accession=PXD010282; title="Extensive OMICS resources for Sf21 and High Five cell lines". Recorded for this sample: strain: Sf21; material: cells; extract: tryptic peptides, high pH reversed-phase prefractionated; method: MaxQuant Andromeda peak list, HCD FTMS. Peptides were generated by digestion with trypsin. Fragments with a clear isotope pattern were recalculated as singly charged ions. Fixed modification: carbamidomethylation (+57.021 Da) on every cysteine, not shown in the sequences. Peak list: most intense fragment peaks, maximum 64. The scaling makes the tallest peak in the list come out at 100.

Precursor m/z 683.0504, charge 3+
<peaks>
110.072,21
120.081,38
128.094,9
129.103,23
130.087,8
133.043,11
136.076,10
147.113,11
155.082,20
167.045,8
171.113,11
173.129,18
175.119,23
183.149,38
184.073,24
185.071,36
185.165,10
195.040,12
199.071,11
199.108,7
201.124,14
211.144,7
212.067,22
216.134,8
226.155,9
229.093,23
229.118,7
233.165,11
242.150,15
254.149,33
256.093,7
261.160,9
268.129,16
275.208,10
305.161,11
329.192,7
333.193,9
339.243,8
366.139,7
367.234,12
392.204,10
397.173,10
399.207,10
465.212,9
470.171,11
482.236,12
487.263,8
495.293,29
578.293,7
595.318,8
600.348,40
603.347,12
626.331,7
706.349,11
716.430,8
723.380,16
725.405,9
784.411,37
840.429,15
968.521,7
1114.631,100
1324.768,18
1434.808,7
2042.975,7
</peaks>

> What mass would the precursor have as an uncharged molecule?
Neutral mass = 3 × (m/z − 1.00728) = 2046.129 Da.

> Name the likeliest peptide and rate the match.
NNPGVIQPIPGMLINVDKK [very high]

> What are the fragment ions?
129.103: y1-H2O
130.087: y1-NH3
147.113: y1
212.067: b2-NH3
229.093: b2
254.149: internal-PGV
275.208: y2
366.139: b4-NH3
367.234: internal-PGVI
399.207: internal-IPGM
465.212: b5-NH3
482.236: b5
495.293: internal-PGVIQ
578.293: b6-NH3
595.318: b6
603.347: y5
626.331: internal-PGMLIN
706.349: b7-NH3
716.430: y6
723.380: b7
1114.631: y10
1324.768: y12
1434.808: y13-H2O

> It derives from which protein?
Partner of Y14 and mago (SFRICE_007003, A0A2H1WK89, Spodoptera frugiperda), residues 78 to 96 (not unique: other genes encoding it, 1).